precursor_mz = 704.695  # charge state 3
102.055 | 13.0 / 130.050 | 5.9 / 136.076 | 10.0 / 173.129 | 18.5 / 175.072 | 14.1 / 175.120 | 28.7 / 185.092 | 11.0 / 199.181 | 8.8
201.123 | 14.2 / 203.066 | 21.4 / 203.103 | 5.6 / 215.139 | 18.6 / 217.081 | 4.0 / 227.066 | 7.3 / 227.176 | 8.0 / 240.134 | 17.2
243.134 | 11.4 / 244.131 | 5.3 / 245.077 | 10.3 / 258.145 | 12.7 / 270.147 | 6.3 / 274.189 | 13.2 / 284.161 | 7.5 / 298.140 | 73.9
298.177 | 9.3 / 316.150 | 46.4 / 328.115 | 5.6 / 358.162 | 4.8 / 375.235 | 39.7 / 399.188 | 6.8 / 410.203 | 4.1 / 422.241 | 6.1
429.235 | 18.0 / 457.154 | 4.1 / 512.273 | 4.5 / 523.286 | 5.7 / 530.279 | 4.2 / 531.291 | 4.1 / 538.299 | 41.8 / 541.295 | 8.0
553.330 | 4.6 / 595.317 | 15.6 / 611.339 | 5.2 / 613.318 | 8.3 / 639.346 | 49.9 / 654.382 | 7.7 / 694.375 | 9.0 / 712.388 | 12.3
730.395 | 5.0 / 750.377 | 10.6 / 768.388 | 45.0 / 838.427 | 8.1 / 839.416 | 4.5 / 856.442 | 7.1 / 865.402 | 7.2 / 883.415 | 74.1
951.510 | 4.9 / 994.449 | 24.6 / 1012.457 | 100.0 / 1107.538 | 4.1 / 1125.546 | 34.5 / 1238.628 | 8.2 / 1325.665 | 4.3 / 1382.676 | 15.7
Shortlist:
#1 DSLLTTVGSLLEDETYTVR (confidence 99%)
Modified residues: none
Elemental formula: C91H150N22O35
Share of listed intensity explained: 87%
Observed mass: 2111.063 Da
Specificity: one end was not made by the enzyme
Peak assignments:
mz,ion
102.06,E immonium
136.08,Y immonium
173.13,internal-SL-CO
175.07,a2
175.12,y1
185.09,internal-TT-H2O
199.18,internal-LL-CO
201.12,internal-SL
203.07,b2
203.10,internal-TT
215.14,internal-LT
217.08,internal-ED-CO
227.07,internal-ED-H2O
227.18,internal-LL
240.13,internal-TVG-H2O
243.13,internal-LE
244.13,internal-VGS
245.08,internal-ED
258.15,internal-TVG
274.19,y2
298.14,b3-H2O
316.15,b3
358.16,internal-LED
375.24,y3
429.24,b4
512.27,b5-H2O
530.28,b5
538.30,y4
613.32,b6-H2O
639.35,y5
712.39,b7-H2O
730.40,b7
750.38,y6-H2O
768.39,y6
856.44,b9-H2O
865.40,y7-H2O
883.42,y7
994.45,y8-H2O
1012.46,y8
1107.54,y9-H2O
1125.55,y9
1238.63,y10
1325.67,y11
1382.68,y12

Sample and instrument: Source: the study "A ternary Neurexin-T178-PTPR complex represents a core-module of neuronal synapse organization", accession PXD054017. Species in the dataset: Mus musculus and Rattus norvegicus. Experimental condition: genotype: T178B knockdown (shRNA); treatment: affinity purification with anti-PTPRS; method: Q Exactive HF-X, HCD top25. The protease used was trypsin.